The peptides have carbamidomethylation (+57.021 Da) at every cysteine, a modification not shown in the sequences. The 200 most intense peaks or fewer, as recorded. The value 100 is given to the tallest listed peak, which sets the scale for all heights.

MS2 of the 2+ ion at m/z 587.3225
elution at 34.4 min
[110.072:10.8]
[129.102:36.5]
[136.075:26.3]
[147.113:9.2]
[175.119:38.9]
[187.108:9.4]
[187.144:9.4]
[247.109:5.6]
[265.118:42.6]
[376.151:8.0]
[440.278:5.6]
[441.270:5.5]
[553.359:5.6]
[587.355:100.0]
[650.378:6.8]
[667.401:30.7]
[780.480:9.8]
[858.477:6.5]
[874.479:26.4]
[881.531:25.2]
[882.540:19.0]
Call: EYTINLHKR, probability 99%
Modifications: none; Chemical formula: C52H84N16O15; Precursor error: +0.2 ppm; Bond coverage: 6 of 8
Peak identities: [(265.118, "a2"), (175.119, "y1"), (667.401, "y5"), (136.075, "Y immonium"), (881.531, "y7"), (882.540, "y7 M+1"), (110.072, "H immonium"), (780.480, "y6"), (376.151, "b3-H2O"), (650.378, "y5-NH3"), (440.278, "y3"), (553.359, "y4"), (441.270, "y7 2+")]

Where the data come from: The sample comes from Solanum lycopersicum. Sample details: strain: Micro-Tom; material: stamens from 10 mm floral buds. Digestion of the proteins employed trypsin. Which instrument? Q Exactive.